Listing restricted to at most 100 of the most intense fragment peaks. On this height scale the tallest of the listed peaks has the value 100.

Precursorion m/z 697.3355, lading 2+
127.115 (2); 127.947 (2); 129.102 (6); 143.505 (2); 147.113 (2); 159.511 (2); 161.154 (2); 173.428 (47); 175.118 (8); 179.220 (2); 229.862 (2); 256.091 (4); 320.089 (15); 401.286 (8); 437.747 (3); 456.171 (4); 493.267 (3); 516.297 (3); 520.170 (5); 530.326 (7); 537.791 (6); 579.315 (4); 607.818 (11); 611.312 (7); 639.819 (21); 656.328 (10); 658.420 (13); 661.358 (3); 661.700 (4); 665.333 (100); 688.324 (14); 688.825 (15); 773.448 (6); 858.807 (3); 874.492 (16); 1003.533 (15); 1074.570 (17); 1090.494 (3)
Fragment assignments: 175.118 -> y1 | 256.091 -> b3-CH4SO | 320.089 -> b3 | 401.286 -> y3 | 437.747 -> y7²⁺ | 456.171 -> b5-CH4SO | 493.267 -> y8-H2O²⁺ | 520.170 -> b5 | 530.326 -> y4 | 537.791 -> y9²⁺ | 607.818 -> y11-CH4SO²⁺ | 611.312 -> y10²⁺ | 639.819 -> y11²⁺ | 658.420 -> y5 | 665.333 -> precursor-CH4SO²⁺ | 688.324 -> precursor-H2O²⁺ | 688.825 -> precursor-NH3²⁺ | 773.448 -> y6 | 874.492 -> y7 | 1003.533 -> y8 | 1074.570 -> y9
Candidates, best first:
  DGM(+15.99)AETDKEILR | firm
Backbone bonds with an ion: 10 of 11
From protein: UPF0597 protein ABID13_002835 (ABID13_002835, A0A3E2VS49)
Precursor neutral mass: 1392.656 Da
Residues whose order the peaks leave open: none

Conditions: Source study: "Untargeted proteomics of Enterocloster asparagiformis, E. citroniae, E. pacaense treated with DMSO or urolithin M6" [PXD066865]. Sample conditions: material: cell lysate; treatment: vehicle (DMSO); time: 4 h. Digest: trypsin. Instrument for these spectra: Orbitrap Fusion.